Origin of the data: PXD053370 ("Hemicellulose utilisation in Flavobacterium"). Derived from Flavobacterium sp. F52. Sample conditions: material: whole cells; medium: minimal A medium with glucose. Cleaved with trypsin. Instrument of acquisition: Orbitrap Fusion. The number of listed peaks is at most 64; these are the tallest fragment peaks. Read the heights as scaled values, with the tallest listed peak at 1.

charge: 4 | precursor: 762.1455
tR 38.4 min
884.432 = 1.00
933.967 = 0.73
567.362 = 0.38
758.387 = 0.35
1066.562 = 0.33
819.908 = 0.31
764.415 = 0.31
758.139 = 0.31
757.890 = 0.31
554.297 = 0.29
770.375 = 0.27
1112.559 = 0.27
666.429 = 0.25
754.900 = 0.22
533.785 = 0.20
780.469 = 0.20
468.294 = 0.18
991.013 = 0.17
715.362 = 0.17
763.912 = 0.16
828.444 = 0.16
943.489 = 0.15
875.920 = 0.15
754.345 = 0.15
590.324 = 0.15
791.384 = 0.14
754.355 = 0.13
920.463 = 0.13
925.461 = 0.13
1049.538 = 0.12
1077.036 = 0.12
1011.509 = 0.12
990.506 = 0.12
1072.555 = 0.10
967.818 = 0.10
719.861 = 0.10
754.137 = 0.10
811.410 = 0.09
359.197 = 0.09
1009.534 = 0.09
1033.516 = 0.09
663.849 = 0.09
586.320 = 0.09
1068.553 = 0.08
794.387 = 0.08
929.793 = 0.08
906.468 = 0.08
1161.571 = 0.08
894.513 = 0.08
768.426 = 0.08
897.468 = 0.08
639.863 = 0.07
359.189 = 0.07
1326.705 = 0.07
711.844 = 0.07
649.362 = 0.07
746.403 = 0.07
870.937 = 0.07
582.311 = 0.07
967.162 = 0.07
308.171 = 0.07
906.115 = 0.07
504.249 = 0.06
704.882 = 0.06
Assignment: KTENIEILMNHDTVEVLGDNNVVHAIK
Probability: 0.99
Precursor error: -2.4 ppm | Matched intensity: 64% | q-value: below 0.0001 | Observed mass: 3044.553 Da | Residues the ladder does not order: K1-E3, N4-I5, L8-M9, N10-D12, H24-I26
What each peak is: 308.171 -> int VHA, 359.189 -> b3, 468.294 -> y4, 533.785 -> y10++, 567.362 -> y5, 586.320 -> b5, 590.324 -> y11++, 639.863 -> y12++, 666.429 -> y6, 715.362 -> b6, 719.861 -> b12++, 757.890 -> p-NH3++++, 758.139 -> p-NH3++++ M+1, 758.387 -> p-NH3++++ M+2, 770.375 -> b13++, 780.469 -> y7, 811.410 -> b7-NH3, 819.908 -> b14++, 828.444 -> b7, 875.920 -> b15-NH3++, 884.432 -> b15++, 894.513 -> y8, 925.461 -> b16-NH3++, 933.967 -> b16++, 967.162 -> b26+++, 990.506 -> b17++, 991.013 -> b17++ M+1, 1009.534 -> y9, 1049.538 -> y10-NH3, 1066.562 -> y10, 1072.555 -> b9